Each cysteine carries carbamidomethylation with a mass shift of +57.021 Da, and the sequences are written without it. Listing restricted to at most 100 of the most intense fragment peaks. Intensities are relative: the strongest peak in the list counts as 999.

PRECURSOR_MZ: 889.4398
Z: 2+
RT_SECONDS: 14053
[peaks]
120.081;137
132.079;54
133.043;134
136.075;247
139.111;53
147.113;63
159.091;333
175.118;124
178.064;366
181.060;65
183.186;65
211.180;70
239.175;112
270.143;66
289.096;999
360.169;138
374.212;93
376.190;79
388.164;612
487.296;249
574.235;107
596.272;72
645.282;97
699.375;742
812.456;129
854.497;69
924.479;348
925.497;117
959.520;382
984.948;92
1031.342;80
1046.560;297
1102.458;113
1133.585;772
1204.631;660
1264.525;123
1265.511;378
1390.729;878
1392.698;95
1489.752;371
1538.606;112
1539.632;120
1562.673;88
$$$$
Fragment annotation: y1 +R 175.118 | y3 +AQ 374.212 | y4 +I 487.296 | y6 +PD 699.375 | y7 +L 812.456 | y8 +F 959.520 | y9 +S 1046.560 | y10 +S 1133.585 | y11 +A 1204.631 | y12 +W 1390.729 | y13 +V 1489.752 | b2 +CQ 289.096 | b3 +V 388.164 | b4 +W 574.235 | b5 +A 645.282 | a1 133.043 | a3 360.169 | immonium F 120.081 | immonium W 159.091
Peptide call: CQVWASSFLPDIAQR (0.99)
Modified residues: only the fixed ones | Formula: C79H120N22O23S | Monoisotopic mass: 1776.8617 Da | Bonds covered: 11 of 14 | Protein: Galactose-1-phosphate uridylyltransferase (GALT, P07902) | Species: Homo sapiens | Measured neutral mass: 1776.865 Da

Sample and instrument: In terms of species, the sample is from Homo sapiens. The sample: fraction: 05. Method used for fragmentation: HCD.